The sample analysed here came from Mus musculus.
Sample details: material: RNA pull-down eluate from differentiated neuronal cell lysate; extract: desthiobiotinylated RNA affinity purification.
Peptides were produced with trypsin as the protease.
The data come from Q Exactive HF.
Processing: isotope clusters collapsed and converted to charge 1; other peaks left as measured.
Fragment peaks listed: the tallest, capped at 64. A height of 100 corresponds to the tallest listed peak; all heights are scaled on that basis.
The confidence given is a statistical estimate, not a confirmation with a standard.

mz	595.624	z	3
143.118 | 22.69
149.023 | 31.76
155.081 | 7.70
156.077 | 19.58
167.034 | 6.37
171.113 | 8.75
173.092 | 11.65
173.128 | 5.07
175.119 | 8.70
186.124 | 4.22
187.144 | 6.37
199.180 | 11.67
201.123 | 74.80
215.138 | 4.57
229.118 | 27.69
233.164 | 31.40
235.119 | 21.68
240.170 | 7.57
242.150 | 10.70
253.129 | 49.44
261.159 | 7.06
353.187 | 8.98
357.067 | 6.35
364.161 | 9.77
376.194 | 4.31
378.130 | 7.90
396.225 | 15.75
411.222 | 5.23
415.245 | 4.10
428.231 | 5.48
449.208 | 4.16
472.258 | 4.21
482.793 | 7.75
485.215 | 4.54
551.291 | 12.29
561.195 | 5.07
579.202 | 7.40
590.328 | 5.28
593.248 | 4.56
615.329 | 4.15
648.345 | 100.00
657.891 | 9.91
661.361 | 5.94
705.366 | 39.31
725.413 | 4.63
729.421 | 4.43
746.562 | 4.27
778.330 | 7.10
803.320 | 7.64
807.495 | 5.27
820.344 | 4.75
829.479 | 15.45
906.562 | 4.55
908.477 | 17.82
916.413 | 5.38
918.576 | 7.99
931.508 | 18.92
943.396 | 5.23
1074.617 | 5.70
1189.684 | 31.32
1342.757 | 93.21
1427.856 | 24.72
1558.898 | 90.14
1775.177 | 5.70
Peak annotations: 156.08 [y1 +H]; 253.13 [y2 +P]; 551.29 [y5 +GIQ]; 648.35 [y6 +P]; 705.37 [y7 +G]; 353.19 [y7++]; 378.13 [b3 +FDD]; 579.20 [b5 +NS]; 820.34 [b7 +IQ]; 235.12 [y2-H2O]; 364.16 [y3-NH3]; 561.20 [b5-H2O]; 803.32 [b7-NH3]; 916.41 [b8-NH3]; 396.23 [int(PGIQ)]
Candidate: FDDNSIQLFGPGIQPH, probability 0.99
PTMs: none; Formula: C81H117N21O25; Monoisotopic mass: 1783.8529 Da; Share of listed intensity explained: 31%; Cleavages seen: 8 of 15; From protein: Afadin (Afdn, Q9QZQ1); Species: Mus musculus